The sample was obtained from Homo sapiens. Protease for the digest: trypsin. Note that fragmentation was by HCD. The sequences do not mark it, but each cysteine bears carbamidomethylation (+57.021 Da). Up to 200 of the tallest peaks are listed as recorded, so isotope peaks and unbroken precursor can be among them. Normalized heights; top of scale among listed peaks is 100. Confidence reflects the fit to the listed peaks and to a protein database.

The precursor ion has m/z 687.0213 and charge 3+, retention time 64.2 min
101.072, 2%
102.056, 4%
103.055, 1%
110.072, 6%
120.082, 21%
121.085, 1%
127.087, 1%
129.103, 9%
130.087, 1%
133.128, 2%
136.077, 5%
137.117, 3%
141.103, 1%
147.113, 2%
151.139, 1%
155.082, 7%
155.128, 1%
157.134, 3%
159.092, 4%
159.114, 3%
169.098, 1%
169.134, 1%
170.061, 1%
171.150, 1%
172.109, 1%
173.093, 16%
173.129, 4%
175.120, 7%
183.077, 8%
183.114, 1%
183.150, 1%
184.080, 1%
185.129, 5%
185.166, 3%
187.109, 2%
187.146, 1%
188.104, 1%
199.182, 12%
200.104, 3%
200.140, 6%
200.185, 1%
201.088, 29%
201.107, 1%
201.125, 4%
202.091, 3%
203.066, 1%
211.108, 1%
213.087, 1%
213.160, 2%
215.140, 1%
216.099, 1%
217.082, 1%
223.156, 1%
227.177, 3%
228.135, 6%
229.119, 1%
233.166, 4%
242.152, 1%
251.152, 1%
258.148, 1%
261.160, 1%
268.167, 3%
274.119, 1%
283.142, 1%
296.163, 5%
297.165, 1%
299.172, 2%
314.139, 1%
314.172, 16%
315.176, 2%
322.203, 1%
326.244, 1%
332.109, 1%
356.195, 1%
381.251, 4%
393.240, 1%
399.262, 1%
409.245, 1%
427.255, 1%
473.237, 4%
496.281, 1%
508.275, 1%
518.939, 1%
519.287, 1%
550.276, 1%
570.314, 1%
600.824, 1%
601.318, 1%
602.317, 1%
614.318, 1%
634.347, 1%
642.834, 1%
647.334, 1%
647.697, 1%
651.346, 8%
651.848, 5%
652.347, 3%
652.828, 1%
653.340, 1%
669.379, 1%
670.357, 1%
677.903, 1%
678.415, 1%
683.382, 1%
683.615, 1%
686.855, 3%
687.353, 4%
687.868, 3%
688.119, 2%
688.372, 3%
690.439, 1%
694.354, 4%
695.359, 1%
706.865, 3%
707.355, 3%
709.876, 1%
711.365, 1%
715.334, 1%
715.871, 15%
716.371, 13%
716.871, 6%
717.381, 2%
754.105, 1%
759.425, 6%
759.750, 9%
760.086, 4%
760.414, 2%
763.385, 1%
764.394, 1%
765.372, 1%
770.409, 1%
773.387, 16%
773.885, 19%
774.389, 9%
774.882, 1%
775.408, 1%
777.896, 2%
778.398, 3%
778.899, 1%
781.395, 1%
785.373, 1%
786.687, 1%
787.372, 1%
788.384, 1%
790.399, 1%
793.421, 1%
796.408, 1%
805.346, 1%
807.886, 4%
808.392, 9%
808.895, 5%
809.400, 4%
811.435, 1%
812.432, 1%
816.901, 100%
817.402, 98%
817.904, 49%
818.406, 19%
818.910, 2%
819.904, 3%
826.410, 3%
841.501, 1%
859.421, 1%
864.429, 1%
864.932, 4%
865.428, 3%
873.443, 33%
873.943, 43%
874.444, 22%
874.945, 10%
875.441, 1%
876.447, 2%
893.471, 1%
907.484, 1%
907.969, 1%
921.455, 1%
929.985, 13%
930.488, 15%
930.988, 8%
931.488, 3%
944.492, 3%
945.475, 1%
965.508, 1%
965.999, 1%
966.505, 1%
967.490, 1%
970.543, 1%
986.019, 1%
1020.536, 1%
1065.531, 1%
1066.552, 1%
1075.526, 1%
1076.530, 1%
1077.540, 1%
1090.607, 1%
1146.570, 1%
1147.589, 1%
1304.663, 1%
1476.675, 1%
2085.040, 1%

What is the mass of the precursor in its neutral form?
The m/z less the proton mass (1.00728), all multiplied by 3, is 2058.042 Da.

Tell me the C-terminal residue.
Residue: arginine (R).

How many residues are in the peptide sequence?
Length: 17 residues.

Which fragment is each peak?
- y1, 175.120
- y5(2+), 356.195
- y9(2+), 600.824
- y10(2+), 651.346
- y11(2+), 715.871
- y12(2+), 773.387
- y13(2+), 816.901
- y14(2+), 873.443
- y15(2+), 929.985
- y16(2+), 965.508
- b2, 201.088
- b3, 314.172
- b4, 427.255
- y4-17, 508.275
- y5-17, 694.354
- y6-17, 793.421
- y10-17(2+), 642.834
- y11-18(2+), 706.865
- y11-17(2+), 707.355
- y13-17(2+), 808.392
- b2-18, 183.077
- b3-18, 296.163
- b4-18, 409.245
- b5-18, 496.281
- a1, 102.056
- a2, 173.093
- a4, 399.262
- internal AL-28, 157.134
- internal IS-28, 173.129
- internal IS-18, 183.114
- internal AL, 185.129
- internal IV-28, 185.166
- internal LI-28, 199.182
- internal NI-28, 200.140
- internal IS, 201.125
- internal SD, 203.066
- internal IV, 213.160
- internal LI, 227.177
- internal NI, 228.135
- internal SDE, 332.109
- imm(H), 110.072
- imm(Y), 136.077
- imm(W), 159.092
- b2-18 isotope, 184.080
- internal LI-28 isotope, 200.185
- b2 isotope, 202.091
- b3-18 isotope, 297.165
- b3 isotope, 315.176
- y10(2+) isotope, 651.848
- y10(2+) 2nd isotope, 652.347
- y5-17 isotope, 695.359
- y11(2+) isotope, 716.371
- y11(2+) 2nd isotope, 716.871
- y12(2+) isotope, 773.885
- y12(2+) 2nd isotope, 774.389
- y13-17(2+) isotope, 808.895
- y13-17(2+) 2nd isotope, 809.400
- y13(2+) isotope, 817.402
- y13(2+) 2nd isotope, 817.904
- y13(2+) 3rd isotope, 818.406
- y14(2+) isotope, 873.943
- y14(2+) 2nd isotope, 874.444
- y14(2+) 3rd isotope, 874.945
- y15(2+) isotope, 930.488
- y15(2+) 2nd isotope, 930.988
- y15(2+) 3rd isotope, 931.488

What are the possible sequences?
EALISDETYNIVWGHRR [99%]

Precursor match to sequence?
Error +6.7 ppm vs. calculated m/z 687.0167.